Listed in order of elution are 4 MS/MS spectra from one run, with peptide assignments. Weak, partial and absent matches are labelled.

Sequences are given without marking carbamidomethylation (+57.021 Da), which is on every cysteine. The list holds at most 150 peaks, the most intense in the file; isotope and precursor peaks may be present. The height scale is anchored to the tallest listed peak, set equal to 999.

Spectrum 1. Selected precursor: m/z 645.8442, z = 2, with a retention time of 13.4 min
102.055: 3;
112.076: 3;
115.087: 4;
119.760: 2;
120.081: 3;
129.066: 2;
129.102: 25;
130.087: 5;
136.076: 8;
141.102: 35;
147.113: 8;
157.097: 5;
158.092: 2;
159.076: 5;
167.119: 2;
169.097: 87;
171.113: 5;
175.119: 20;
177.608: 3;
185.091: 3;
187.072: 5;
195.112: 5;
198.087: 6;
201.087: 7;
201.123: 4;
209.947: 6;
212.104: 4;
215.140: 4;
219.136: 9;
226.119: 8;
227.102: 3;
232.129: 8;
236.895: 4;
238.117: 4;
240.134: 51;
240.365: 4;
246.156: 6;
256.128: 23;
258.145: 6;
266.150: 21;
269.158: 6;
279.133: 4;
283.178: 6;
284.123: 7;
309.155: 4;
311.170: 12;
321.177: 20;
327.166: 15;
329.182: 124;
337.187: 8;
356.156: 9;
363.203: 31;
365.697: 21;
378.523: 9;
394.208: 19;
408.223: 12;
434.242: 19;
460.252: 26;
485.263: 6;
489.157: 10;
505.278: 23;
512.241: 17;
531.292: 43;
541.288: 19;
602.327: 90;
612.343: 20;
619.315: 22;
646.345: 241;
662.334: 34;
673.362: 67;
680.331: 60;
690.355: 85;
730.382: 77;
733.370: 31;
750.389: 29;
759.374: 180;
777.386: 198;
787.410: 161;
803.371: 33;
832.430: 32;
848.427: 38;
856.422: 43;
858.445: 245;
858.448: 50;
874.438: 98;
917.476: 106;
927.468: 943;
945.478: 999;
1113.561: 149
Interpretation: AKVTNSWAAGTGK - weak
Precursor neutral mass: 1289.674 Da
What each peak is: y(1)-H2O at 129.102; y(1)-NH3 at 130.087; y(1) at 147.113; b(7)++ at 394.208; y(7) at 690.355; y(8)-H2O at 759.374; y(8) at 777.386; b(7) at 787.410; b(8) at 858.448

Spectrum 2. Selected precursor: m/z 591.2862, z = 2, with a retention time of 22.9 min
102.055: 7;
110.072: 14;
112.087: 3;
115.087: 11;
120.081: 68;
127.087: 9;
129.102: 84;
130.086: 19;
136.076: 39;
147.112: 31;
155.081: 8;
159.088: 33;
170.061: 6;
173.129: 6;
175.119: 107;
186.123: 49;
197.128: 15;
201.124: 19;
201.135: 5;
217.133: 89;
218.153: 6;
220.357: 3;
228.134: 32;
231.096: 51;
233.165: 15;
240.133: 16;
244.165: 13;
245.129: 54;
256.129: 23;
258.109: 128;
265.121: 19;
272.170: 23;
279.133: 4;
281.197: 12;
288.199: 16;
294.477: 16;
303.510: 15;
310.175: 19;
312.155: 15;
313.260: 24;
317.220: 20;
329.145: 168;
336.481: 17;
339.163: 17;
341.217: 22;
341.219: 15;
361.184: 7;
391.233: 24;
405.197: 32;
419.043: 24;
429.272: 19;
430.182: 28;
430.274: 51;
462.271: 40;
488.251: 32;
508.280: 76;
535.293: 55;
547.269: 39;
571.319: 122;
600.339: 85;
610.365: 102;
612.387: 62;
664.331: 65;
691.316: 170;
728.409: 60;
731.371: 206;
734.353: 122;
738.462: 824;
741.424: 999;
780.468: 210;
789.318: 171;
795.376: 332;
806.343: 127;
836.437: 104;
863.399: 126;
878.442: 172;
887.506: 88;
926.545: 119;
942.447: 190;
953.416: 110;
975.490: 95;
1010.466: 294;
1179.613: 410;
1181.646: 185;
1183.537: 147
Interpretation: AAPFMEAM(+15.99)VAK - strong
Calculated monoisotopic mass: 1180.5621 Da
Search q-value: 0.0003
Precursor neutral mass: 1180.558 Da
What each peak is: imm(E) at 102.055; a(2) at 115.087; imm(F) at 120.081; y(1)-H2O at 129.102; y(1)-NH3 at 130.086; y(1) at 147.112; y(2)-NH3 at 201.124; y(2) at 218.153; b(3) at 240.133; y(3) at 317.220; y(5) at 535.293; y(6)-CH4SO at 600.339; y(6) at 664.331; y(7) at 795.376; y(8)-CH4SO at 878.442; y(8) at 942.447

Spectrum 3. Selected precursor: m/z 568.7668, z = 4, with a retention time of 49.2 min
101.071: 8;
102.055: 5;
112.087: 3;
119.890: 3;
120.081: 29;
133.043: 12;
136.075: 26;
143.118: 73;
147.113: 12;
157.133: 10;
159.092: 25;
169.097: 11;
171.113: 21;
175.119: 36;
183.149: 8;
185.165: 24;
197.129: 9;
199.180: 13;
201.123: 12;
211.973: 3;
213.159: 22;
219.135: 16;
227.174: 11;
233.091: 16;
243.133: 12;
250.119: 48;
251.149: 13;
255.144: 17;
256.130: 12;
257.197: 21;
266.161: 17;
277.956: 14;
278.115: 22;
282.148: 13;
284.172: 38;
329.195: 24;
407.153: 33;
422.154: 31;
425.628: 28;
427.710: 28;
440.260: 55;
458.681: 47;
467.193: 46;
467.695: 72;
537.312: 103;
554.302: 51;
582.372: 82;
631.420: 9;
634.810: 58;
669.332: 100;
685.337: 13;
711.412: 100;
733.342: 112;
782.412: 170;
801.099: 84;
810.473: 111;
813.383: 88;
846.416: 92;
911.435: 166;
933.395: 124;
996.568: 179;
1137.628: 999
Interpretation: DALHPTEFCQNLLEQM(+15.99)GPR - strong
Calculated monoisotopic mass: 2271.0412 Da
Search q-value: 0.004
Precursor neutral mass: 2271.038 Da
What each peak is: imm(Q) at 101.071; imm(E) at 102.055; imm(R-NH3) at 112.087; imm(F) at 120.081; imm(C(cam)) at 133.043; y(1) at 175.119; y(2)-NH3 at 255.144; b(3)-H2O at 282.148; y(3) at 329.195; y(6)-CH4SO at 669.332; y(6) at 733.342; y(7) at 846.416; b(8) at 911.435

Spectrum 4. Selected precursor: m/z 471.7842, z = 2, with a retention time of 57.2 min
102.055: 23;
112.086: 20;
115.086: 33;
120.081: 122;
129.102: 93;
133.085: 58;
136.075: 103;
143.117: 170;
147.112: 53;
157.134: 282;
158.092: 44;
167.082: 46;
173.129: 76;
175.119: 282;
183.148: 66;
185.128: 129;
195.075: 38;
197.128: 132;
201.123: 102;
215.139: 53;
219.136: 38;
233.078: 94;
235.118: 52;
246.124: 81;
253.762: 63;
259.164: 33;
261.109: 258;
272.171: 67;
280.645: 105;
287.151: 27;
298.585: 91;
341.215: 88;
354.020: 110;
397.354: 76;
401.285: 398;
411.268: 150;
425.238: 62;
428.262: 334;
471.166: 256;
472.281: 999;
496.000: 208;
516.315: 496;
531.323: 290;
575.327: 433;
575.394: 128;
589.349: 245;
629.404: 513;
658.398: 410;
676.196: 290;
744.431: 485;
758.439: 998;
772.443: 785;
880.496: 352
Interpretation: ALELDLLR - strong
Calculated monoisotopic mass: 941.5546 Da
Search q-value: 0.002
Precursor neutral mass: 941.554 Da
What each peak is: imm(E) at 102.055; imm(R-NH3) at 112.086; a(2) at 157.134; y(1)-NH3 at 158.092; y(1) at 175.119; b(2) at 185.128; y(3) at 401.285; y(4) at 516.315; y(5) at 629.404; y(6) at 758.439

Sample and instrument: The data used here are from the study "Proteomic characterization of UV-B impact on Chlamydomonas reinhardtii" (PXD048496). The sample material stems from Chlamydomonas reinhardtii. Experimental condition: material: cells, membrane-enriched pellet; treatment: control (UV-B blocked); time: 16 h; medium: High Salt Medium. Proteolysis was carried out with trypsin. Acquired on Q Exactive HF.